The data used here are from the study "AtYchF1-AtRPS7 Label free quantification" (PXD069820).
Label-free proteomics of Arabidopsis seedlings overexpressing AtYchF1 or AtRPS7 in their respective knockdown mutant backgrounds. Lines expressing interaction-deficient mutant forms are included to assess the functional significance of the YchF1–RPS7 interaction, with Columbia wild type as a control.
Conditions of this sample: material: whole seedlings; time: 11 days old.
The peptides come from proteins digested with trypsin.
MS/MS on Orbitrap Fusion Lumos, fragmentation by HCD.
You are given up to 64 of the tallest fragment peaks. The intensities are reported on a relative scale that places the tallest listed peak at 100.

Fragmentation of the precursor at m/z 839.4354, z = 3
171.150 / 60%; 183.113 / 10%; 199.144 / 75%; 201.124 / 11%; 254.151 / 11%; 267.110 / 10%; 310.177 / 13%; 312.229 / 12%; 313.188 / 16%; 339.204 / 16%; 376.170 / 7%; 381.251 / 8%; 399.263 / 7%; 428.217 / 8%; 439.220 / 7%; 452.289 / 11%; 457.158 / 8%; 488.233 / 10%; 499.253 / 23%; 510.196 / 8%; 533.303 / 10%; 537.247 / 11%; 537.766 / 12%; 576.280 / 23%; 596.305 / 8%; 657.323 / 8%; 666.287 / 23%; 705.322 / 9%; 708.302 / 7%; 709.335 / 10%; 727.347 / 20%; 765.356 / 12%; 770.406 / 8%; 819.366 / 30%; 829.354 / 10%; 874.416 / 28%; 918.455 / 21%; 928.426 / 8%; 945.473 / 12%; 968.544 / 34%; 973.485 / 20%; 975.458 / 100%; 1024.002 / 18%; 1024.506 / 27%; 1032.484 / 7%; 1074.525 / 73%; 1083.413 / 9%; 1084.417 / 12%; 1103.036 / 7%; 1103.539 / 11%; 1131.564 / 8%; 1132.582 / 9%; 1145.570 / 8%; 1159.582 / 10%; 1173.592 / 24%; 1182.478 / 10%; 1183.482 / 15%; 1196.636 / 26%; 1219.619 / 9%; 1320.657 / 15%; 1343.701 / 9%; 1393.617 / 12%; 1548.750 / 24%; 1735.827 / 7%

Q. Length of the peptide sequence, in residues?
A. Residue count: 23.

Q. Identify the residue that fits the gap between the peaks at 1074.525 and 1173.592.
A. For a gap of 99.067, the match is valine (V), with residue mass 99.068.

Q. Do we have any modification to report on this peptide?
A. No modifications to list.

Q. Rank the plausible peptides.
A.
1. VVISAPSKDAPMFVVGVNEHEYK (99%)

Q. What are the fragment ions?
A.
310.177	y2
439.220	y3
576.280	y4
705.322	y5
819.366	y6
975.458	y8
488.233	y8 2+
1074.525	y9
537.766	y9 2+
1173.592	y10
1320.657	y11
1548.750	y13
1024.002	y18 2+
1103.036	y20 2+
1159.582	y21 2+
199.144	b2
312.229	b3
399.263	b4
968.544	b10
533.303	b11 2+
1196.636	b12
1343.701	b13
381.251	b4-H2O
452.289	b5-H2O
171.150	a2
183.113	int. IS-H2O
201.124	int. IS
267.110	int. EH
313.188	int. PSK
376.170	int. PMF
428.217	int. PSKD
499.253	int. PSKDA
510.196	int. NEHE
596.305	int. PSKDAP
1024.506	y18 2+ 13C
1103.539	y20 2+ 13C

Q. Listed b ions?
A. b2, b3, b4, b10, b11, b12 and b13.

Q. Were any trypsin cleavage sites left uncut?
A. The missed-cleavage count is 1, with no cut after K8.

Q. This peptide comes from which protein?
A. Glyceraldehyde-3-phosphate dehydrogenase GAPC2, cytosolic (GAPC2, Q9FX54), residues 123 to 145 (other genes whose proteins hold it: 6).

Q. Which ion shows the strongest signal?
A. m/z 975.458: y8, the last 8 residues (GVNEHEYK), charge 1+.